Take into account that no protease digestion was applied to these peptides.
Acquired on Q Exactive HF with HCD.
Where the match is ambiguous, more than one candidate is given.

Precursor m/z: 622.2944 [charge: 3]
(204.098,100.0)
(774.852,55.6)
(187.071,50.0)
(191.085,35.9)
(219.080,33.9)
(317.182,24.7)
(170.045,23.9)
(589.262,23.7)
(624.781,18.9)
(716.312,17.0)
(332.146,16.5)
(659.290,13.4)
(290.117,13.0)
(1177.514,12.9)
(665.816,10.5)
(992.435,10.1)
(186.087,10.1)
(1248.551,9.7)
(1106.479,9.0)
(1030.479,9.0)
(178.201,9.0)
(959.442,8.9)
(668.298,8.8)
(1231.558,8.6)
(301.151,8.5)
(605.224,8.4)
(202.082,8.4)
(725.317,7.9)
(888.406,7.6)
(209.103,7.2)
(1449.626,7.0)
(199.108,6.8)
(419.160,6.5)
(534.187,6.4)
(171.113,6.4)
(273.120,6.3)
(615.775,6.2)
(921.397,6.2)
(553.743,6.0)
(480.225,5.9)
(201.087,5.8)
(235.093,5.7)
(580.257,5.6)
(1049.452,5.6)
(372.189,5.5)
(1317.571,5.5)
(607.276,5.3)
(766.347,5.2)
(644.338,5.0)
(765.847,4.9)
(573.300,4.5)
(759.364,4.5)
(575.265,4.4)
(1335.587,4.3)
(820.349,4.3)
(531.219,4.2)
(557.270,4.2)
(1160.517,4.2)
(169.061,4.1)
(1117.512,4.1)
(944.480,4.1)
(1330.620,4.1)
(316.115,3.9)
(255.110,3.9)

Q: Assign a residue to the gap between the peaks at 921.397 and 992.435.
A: Observed 71.038, residue mass 71.037, matched to alanine (A).

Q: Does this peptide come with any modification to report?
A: None.

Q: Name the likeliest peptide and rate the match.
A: SMAEDAKSTAGGAASNVLGQ
Chance of being right: 99%

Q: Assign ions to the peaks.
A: int(LG) 171.11, y2-H2O 186.09, y2-NH3 187.07, a2 191.09, int(AE) 201.09, int(SN) 202.08, y2 204.10, b2 219.08, int(ASN-H2O) 255.11, int(ASN) 273.12, b3 290.12, int(SNV) 301.15, int(AED) 316.12, y3 317.18, int(ASNV) 372.19, b4 419.16, b5 534.19, b12(2+) 553.74, b13-H2O(2+) 580.26, b13(2+) 589.26, b6 605.22, b14-H2O(2+) 615.78, b14(2+) 624.78, b15-H2O(2+) 659.29, b15(2+) 668.30, b16-H2O(2+) 716.31, b16(2+) 725.32, b17-H2O(2+) 765.85, b17-NH3(2+) 766.35, b17(2+) 774.85, b8 820.35, b9 921.40, y11 944.48, b10 992.44, b11 1049.45, b12 1106.48, b13 1177.51, b14 1248.55, b15-H2O 1317.57, b15 1335.59, b16 1449.63

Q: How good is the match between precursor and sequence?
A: The error is -1.0 ppm relative to the theoretical m/z of 622.2950.

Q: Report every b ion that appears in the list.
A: b2, b3, b4, b5, b6, b8, b9, b10, b11, b12, b13, b14, b15, b16 and b17.